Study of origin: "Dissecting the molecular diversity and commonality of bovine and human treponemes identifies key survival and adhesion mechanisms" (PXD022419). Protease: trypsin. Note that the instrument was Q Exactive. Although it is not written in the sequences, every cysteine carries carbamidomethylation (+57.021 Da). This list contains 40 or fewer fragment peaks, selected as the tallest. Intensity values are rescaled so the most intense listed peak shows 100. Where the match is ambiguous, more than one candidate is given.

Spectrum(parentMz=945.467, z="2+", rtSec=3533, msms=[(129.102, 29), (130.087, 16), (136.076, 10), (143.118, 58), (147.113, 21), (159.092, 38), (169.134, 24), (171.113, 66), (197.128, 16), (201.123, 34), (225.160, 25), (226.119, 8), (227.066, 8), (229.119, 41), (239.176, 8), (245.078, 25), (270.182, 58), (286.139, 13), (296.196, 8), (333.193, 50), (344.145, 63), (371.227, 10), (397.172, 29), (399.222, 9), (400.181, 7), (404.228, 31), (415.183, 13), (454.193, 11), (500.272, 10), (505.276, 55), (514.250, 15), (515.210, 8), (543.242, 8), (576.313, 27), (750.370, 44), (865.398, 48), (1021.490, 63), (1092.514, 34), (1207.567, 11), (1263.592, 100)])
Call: GLVEDIGNAGVDSSATAWK
Certainty: firm
Modified residues: none; Formula: C81H128N22O30; Monoisotopic mass: 1888.9167 Da; Cleavages seen: 14 of 18; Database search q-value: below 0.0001; Neutral mass: 1888.919 Da
Ions assigned: y1-H2O (129.102) | y1-NH3 (130.087) | a2 (143.118) | y1 (147.113) | immonium W (159.092) | b2 (171.113) | internal VE-CO (201.123) | internal ED-H2O (227.066) | internal VE (229.119) | internal ED (245.078) | b3 (270.182) | internal DIG (286.139) | y2 (333.193) | internal VED (344.145) | a4 (371.227) | b4 (399.222) | internal DIGN (400.181) | y3 (404.228) | internal EDIG (415.183) | y4 (505.276) | b5 (514.250) | y5 (576.313) | y7 (750.370) | y8 (865.398) | y10 (1021.490) | y11 (1092.514) | y13 (1263.592)